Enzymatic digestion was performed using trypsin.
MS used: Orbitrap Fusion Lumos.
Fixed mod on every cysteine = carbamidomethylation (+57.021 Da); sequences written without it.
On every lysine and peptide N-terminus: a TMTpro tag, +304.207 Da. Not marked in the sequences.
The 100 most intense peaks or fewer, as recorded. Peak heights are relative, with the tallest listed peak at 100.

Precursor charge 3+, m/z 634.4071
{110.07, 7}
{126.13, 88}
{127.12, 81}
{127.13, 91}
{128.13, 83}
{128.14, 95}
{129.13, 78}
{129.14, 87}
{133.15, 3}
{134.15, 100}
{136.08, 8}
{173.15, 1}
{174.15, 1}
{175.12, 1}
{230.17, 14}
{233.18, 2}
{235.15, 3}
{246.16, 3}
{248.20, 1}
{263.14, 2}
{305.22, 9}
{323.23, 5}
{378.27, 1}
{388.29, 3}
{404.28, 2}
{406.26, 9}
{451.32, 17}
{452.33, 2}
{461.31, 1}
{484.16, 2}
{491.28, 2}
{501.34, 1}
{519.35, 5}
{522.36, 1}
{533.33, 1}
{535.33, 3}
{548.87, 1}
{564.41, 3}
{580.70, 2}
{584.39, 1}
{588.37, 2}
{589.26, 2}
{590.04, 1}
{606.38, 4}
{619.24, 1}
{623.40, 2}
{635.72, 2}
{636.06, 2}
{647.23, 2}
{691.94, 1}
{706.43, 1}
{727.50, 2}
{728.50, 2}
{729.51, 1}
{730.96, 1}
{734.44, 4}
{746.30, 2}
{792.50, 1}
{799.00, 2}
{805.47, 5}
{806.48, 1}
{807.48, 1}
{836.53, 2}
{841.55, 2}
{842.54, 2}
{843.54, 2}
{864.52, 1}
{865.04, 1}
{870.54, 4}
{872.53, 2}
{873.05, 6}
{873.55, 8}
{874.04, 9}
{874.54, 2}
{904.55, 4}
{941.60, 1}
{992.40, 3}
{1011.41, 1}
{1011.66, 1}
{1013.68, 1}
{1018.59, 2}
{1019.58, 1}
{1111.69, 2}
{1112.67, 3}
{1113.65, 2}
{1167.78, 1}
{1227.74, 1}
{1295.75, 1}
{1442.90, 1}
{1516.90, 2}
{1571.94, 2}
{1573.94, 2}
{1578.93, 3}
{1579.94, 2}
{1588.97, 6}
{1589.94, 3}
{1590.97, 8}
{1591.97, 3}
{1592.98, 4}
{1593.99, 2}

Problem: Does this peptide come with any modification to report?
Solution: Nope.

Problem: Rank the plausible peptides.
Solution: TISQAVNKK (0.99)

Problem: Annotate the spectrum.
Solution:
ion	m/z
reporter ion	126.13
reporter ion	127.12
reporter ion	127.13
reporter ion	128.13
reporter ion	128.14
reporter ion	129.13
reporter ion	129.14
reporter ion	133.15
reporter ion	134.15
cleaved tag	305.22
a_1	378.27
b_1	406.26
y_1	451.32
y_1 M+1	452.33
b_2-H2O	501.34
b_2	519.35
y_4++	548.87
y_5++	584.39
b_3-H2O	588.37
b_3	606.38
y_7++	691.94
b_4	734.44
b_5	805.47
b_5 M+1	806.48
b_6	904.55
b_7	1018.59
y_5	1167.78

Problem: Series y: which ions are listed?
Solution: y1, y4, y5 and y7.

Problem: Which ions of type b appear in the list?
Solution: b1, b2, b3, b4, b5, b6 and b7.

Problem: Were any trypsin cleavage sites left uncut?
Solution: Count: 1. Location: after K8.